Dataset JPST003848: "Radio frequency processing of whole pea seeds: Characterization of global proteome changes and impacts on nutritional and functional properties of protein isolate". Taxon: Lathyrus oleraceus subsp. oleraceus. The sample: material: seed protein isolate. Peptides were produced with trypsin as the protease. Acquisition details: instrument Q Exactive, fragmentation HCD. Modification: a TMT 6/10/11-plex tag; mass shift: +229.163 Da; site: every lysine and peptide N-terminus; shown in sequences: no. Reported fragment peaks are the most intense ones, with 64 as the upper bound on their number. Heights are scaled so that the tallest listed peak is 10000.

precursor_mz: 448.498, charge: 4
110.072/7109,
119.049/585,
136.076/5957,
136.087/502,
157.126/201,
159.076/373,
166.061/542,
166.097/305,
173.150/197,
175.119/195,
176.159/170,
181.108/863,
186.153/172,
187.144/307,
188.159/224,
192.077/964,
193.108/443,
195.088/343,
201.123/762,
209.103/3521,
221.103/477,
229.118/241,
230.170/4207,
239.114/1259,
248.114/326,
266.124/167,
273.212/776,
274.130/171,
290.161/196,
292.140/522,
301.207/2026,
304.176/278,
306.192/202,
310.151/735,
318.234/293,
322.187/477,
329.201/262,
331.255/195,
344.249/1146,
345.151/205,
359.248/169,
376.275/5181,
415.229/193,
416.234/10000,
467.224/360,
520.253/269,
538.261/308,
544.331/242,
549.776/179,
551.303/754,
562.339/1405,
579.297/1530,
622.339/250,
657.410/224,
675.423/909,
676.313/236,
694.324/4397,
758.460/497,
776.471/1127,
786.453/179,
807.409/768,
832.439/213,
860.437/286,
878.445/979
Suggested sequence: ADYDIAHTLDAK (99%)
Molecular formula: C74[13C]8H129N17[15N]2O25; Share of listed intensity explained: 85%; Backbone bonds with an ion: 10 of 11; From protein: Protein disulfide-isomerase (KIW84_052612, A0A9D4WP68); Protein's organism: Pisum sativum; Precursor neutral mass: 1789.963 Da
Peak labels: 110.072 -> imm. H | 136.076 -> imm. Y | 181.108 -> internal-AH-CO | 201.123 -> internal-DI-CO | 209.103 -> internal-AH | 221.103 -> internal-HT-H2O | 229.118 -> internal-DI | 230.170 -> intact tag | 239.114 -> internal-HT | 273.212 -> a_1 | 292.140 -> internal-AHT-H2O | 301.207 -> b_1 | 310.151 -> internal-AHT | 322.187 -> internal-IAH | 359.248 -> y_1-NH3 | 376.275 -> y_1 | 416.234 -> b_2 | 467.224 -> internal-HTLD | 544.331 -> y_3-H2O | 549.776 -> b_8-H2O++ | 551.303 -> a_3 | 562.339 -> y_3 | 579.297 -> b_3 | 657.410 -> y_4-H2O | 675.423 -> y_4 | 676.313 -> b_4-H2O | 694.324 -> b_4 | 758.460 -> y_5-H2O | 776.471 -> y_5 | 807.409 -> b_5 | 860.437 -> b_6-H2O | 878.445 -> b_6